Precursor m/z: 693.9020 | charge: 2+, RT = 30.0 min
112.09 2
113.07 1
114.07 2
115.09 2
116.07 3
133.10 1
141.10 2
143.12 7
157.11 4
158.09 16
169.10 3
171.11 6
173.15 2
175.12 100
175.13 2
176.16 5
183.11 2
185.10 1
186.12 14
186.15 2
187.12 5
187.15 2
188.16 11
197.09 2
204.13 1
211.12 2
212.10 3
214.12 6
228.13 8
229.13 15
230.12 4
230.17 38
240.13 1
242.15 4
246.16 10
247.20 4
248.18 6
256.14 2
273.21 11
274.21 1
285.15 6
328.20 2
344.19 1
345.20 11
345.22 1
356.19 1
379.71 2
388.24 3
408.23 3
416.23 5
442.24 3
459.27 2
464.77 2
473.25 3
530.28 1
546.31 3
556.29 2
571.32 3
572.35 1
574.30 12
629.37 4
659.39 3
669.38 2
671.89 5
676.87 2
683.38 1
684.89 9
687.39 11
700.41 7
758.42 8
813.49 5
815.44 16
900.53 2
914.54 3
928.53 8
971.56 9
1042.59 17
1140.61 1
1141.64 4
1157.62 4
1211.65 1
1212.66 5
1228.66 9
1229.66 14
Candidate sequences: {"[TMT6plex]-DAGTIAGLNVAR": "high"}
Elemental formula: C56[13C]4H104N17[15N]O19; Measured neutral mass: 1385.789 Da
Peak assignments: 175.12: y1+ | 246.16: y2+ | 345.22: y3+ | 459.27: y4+ | 572.35: y5+ | 629.37: y6+ | 700.41: y7+ | 813.49: y8+ | 914.54: y9+ | 971.56: y10+ | 345.20: b1+ | 416.23: b2+ | 473.25: b3+ | 574.30: b4+ | 687.39: b5+ | 758.42: b6+ | 815.44: b7+ | 928.53: b8+ | 1141.64: b10+ | 157.11: y1-H2O+ | 158.09: y1-NH3+ | 229.13: y2-NH3+ | 328.20: y3-NH3+ | 442.24: y4-NH3+ | 683.38: y7-NH3+ | 556.29: b4-H2O+ | 669.38: b5-H2O+ | 388.24: a2+ | 546.31: a4+ | 659.39: a5+ | 900.53: a8+ | 684.89: p-H2O++ | 143.12: int. GL-CO | 171.11: int. GL | 186.12: int. NV-CO | 214.12: int. NV | 228.13: int. LN | 242.15: int. IAG | 285.15: int. GLN | 356.19: int. AGLN | 112.09: R-NH3 immonium | 230.17: cleaved tag

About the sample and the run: Proteolysis was carried out with trypsin.